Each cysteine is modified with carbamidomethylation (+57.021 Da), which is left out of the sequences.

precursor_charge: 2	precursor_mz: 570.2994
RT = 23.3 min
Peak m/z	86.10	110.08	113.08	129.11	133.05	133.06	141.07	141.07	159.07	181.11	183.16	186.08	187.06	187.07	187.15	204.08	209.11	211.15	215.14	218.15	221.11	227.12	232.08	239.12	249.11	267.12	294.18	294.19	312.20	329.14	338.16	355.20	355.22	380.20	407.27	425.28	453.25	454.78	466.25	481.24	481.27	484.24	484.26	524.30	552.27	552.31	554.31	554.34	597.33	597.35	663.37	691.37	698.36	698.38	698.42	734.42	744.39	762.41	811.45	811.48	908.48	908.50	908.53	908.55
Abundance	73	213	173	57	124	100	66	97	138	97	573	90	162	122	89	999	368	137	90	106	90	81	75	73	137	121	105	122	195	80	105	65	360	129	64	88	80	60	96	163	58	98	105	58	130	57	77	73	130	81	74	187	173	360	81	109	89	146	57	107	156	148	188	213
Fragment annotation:
- 204.08: a2
- 597.33: y5
- 698.38: y6
- 811.48: y7
- 908.53: y8
Best candidate: CAPITLEHAK
Reliability: good
Modified residues: only the fixed ones; Formula: C49H82N14O15S; Calculated monoisotopic mass: 1138.5805 Da; Error: +3.3 ppm; Intensity explained: 20%; Bond coverage: 4 of 9; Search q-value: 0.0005; Source protein: Thioredoxin reductase (trxB, P56431); Protein positions: 180-189; Protein's organism: Helicobacter pylori; Observed mass: 1138.584 Da

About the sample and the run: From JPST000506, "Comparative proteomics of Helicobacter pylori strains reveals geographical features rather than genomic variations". Recorded for this sample: organism: Helicobacter pylori. Digestion: trypsin.